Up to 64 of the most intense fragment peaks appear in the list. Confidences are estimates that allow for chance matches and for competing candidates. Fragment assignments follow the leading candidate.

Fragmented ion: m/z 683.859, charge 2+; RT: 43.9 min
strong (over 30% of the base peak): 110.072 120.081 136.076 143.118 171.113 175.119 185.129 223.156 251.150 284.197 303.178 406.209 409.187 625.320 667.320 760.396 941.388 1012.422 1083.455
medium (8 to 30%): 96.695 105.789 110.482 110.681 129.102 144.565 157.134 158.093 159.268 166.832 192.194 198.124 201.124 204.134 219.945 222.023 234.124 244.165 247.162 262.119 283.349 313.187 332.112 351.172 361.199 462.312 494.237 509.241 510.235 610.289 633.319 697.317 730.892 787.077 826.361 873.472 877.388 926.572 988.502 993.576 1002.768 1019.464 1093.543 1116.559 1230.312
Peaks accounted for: 175.119 y(1) | 303.178 y(2) | 760.396 y(7) | 873.472 y(8) | 988.502 y(9) | 1116.559 y(10) | 251.150 b(2) | 494.237 b(4) | 158.093 y(1)-NH3 | 361.199 b(3)-H2O | 223.156 a(2) | 110.072 Imm-H
Candidates, best first: {"HLQDIGTLADQR": "high, 99%"}
Formula: C57H95N19O20
Intensity explained: 24%
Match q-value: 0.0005

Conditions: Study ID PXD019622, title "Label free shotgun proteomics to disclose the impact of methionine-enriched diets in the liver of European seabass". organism=Dicentrarchus labrax. The sample: material: liver; time: 85 days of feeding. The peptides come from proteins digested with trypsin. Run on Q Exactive.